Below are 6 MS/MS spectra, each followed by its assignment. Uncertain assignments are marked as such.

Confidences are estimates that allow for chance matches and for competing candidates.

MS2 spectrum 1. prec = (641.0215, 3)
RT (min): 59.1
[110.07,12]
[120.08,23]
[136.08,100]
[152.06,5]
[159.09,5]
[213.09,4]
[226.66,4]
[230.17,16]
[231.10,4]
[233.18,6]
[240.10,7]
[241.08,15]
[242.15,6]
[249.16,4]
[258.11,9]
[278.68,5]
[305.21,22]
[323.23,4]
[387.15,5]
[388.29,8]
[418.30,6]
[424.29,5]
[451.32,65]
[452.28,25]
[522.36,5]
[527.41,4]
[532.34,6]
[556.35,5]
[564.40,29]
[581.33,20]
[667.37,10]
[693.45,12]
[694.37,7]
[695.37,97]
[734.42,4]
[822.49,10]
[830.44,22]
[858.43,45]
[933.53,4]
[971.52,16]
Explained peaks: 451.32 (y1 +K[TMTpro]) | 564.40 (y2 +L) | 693.45 (y3 +E) | 822.49 (y4 +E) | 452.28 (b1 +[TMTpro]-F) | 581.33 (b2 +E) | 695.37 (b3 +N) | 858.43 (b4 +Y) | 971.52 (b5 +L) | 933.53 (y5-NH3) | 424.29 (a1) | 667.37 (a3) | 830.44 (a4) | 240.10 (int QE-H2O) | 242.15 (int LQ) | 258.11 (int QE) | 387.15 (int QEE) | 120.08 (immonium F) | 136.08 (immonium Y) | 305.21 (tag ion)
Proposed sequence: [TMTpro]-FENYLQEELK[TMTpro] (confident, 99%)

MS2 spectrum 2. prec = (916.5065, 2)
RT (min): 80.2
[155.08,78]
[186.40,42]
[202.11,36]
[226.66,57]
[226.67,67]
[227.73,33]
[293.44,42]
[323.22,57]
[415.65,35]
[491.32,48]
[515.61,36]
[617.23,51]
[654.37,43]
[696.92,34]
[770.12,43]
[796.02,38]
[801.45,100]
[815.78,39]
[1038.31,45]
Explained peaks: 491.32 (b2 +[TMTpro]-VS) | 654.37 (b3 +Y) | 801.45 (b4 +F)
Proposed sequence: [TMTpro]-VSYFPTVPGVYIVS (tentative, 50%)

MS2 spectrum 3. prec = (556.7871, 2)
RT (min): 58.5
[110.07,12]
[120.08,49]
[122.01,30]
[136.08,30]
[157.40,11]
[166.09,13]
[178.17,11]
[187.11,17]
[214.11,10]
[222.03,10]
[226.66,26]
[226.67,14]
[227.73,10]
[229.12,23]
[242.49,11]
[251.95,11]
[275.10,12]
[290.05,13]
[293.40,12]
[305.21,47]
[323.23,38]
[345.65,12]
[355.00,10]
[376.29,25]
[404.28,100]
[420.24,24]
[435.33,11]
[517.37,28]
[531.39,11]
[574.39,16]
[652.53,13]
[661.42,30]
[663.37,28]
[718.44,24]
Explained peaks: 404.28 (b1 +[TMTpro]-V) | 517.37 (b2 +I) | 574.39 (b3 +G) | 661.42 (b4 +S) | 718.44 (b5 +G) | 229.12 (y2-NH3) | 376.29 (a1) | 305.21 (tag ion)
Proposed sequence: [TMTpro]-VIGSGC[Methylthio]NL (confident, 98%)

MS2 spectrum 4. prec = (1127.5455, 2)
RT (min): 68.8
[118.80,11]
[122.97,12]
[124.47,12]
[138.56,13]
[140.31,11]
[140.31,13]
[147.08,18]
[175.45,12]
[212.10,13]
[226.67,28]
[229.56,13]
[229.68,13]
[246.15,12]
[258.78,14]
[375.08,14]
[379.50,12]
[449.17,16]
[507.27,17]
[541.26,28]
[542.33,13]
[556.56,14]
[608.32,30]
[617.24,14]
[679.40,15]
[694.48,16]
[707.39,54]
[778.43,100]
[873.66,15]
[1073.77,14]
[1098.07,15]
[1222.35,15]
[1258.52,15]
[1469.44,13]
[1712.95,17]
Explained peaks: 147.08 (y1 +Q) | 246.15 (y2 +V) | 507.27 (b2 +[TMTpro]-SD) | 608.32 (b3 +T) | 707.39 (b4 +V) | 778.43 (b5 +A) | 679.40 (a4) | 449.17 (int FDAD) | 541.26 (int PGTGID)
Proposed sequence: [TMTpro]-SDTVAPGTGIDLEFDADVQ (fairly confident, 85%)

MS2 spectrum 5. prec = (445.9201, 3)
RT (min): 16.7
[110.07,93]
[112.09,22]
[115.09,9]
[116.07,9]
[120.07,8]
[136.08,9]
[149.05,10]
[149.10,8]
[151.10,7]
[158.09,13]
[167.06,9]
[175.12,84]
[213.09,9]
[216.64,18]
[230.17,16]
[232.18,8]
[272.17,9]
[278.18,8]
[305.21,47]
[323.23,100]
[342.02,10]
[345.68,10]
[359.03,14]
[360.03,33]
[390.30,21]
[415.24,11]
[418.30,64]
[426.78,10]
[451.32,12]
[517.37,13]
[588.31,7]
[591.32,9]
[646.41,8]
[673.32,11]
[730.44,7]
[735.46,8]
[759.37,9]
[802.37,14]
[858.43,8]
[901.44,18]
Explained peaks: 175.12 (y1 +R) | 216.64 (y3^2+ +TR) | 345.68 (y5^2+ +EE) | 418.30 (b1 +[TMTpro]-L) | 517.37 (b2 +V) | 646.41 (b3 +E) | 158.09 (y1-NH3) | 415.24 (y3-NH3) | 673.32 (y5-NH3) | 802.37 (y6-NH3) | 901.44 (y7-NH3) | 390.30 (a1) | 112.09 (immonium R-NH3) | 305.21 (tag ion)
Proposed sequence: [TMTpro]-LVEEETRR (confident, 99%)

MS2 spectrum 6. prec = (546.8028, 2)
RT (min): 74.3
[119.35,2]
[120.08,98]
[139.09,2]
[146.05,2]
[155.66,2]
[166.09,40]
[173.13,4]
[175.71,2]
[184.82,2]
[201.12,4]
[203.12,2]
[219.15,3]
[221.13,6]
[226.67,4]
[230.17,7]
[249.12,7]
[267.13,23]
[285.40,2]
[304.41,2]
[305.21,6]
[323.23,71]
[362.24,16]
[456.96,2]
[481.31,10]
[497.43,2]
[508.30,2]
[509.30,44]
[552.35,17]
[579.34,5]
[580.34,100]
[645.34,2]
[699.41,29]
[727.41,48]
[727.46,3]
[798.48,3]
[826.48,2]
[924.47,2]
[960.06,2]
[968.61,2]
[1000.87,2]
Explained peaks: 166.09 (y1 +F) | 267.13 (y2 +T) | 362.24 (b1 +[TMTpro]-G) | 509.30 (b2 +F) | 580.34 (b3 +A) | 727.41 (b4 +F) | 826.48 (b5 +V) | 249.12 (y2-H2O) | 481.31 (a2) | 552.35 (a3) | 699.41 (a4) | 798.48 (a5) | 173.13 (int VT-CO) | 201.12 (int VT) | 120.08 (immonium F) | 305.21 (tag ion)
Proposed sequence: [TMTpro]-GFAFVTF (confident, 98%)

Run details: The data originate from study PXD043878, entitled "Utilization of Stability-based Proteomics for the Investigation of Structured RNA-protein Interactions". The sample under study is from Homo sapiens. Sample details: strain: LNCaP; material: nuclear lysate. The digesting enzyme was trypsin. MS instrument: Orbitrap Exploris 480 | fragmentation: HCD.